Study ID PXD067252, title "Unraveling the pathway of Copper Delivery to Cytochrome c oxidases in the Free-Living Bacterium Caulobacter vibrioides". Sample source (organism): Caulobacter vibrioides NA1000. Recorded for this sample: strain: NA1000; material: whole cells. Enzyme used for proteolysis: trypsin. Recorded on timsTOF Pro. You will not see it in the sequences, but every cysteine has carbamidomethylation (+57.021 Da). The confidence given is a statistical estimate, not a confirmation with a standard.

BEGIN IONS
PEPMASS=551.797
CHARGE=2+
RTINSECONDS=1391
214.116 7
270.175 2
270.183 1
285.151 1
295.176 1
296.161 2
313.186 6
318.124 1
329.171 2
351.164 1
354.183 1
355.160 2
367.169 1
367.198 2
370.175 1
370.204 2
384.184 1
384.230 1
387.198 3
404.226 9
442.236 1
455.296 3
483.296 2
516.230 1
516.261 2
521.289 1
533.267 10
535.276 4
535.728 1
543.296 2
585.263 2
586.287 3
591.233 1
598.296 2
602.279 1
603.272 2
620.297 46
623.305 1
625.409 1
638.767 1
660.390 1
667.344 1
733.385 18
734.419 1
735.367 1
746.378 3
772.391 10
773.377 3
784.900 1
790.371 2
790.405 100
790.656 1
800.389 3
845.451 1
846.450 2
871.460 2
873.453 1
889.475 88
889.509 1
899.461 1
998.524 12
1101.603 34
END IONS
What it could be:
1. NVVGLSETQR (99%)
Bond coverage: 6 of 9
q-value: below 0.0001
Source protein: Organic solvent resistance transport system ATP-binding protein (CCNA_03810, A0A0H3CG33)
Residues: 70-79
Protein's organism: Caulobacter vibrioides
Neutral mass: 1101.579 Da
Residues whose order the peaks leave open: N1-V2, T8-R10
Peak identities: 404.226 (y3), 533.267 (y4), 620.297 (y5), 733.385 (y6), 367.198 (y6++), 790.405 (y7), 889.475 (y8), 214.116 (b2), 313.186 (b3), 370.204 (b4), 483.296 (b5), 387.198 (y3-NH3), 603.272 (y5-NH3), 772.391 (y7-H2O), 773.377 (y7-NH3), 871.460 (y8-H2O), 295.176 (b3-H2O), 296.161 (b3-NH3), 455.296 (a5), 270.183 (int. VGL)